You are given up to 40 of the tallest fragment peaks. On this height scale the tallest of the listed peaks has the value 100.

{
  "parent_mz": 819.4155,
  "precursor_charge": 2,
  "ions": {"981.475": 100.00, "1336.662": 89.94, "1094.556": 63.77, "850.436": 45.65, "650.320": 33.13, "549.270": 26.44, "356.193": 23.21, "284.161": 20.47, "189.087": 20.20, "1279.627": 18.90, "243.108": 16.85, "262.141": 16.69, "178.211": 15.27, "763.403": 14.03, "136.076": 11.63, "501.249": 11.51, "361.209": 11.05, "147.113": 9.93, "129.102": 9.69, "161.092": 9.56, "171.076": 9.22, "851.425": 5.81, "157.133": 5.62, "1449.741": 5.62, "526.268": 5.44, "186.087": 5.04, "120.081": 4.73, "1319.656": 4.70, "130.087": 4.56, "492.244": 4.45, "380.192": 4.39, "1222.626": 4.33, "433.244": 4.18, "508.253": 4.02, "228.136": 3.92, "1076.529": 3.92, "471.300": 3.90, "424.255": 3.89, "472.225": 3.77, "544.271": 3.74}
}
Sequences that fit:
1. STIGGQIMSLTGMVDK (prob. 99%)
Formula: C68H120N18O24S2 | Mass error: +0.0 ppm | Backbone bonds with an ion: 14 of 15 | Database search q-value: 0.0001 | Neutral mass: 1636.816 Da
Assignments: y1-H2O (129.102), y1-NH3 (130.087), y1 (147.113), a2 (161.092), b2-H2O (171.076), GQ internal (186.087), b2 (189.087), IGG internal (228.136), GGQ internal (243.108), y2 (262.141), b3-H2O (284.161), IGGQ internal (356.193), y3 (361.209), y4 (492.244), b6-H2O (526.268), b6 (544.271), y5 (549.270), y6 (650.320), y7 (763.403), y8 (850.436), y9 (981.475), y10 (1094.556), y11 (1222.626), y12 (1279.627), y13 (1336.662), y14 (1449.741)

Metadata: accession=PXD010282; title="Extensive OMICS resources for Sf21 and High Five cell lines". Species in the dataset: Spodoptera frugiperda and Trichoplusia ni. Recorded for this sample: strain: High Five; material: cells; extract: tryptic peptides, high pH reversed-phase prefractionated; method: MaxQuant Andromeda peak list, HCD FTMS. Proteins were cut into peptides with trypsin. These are deconvoluted peaks, so an ion of higher charge, the precursor included, can appear at its 1+ m/z.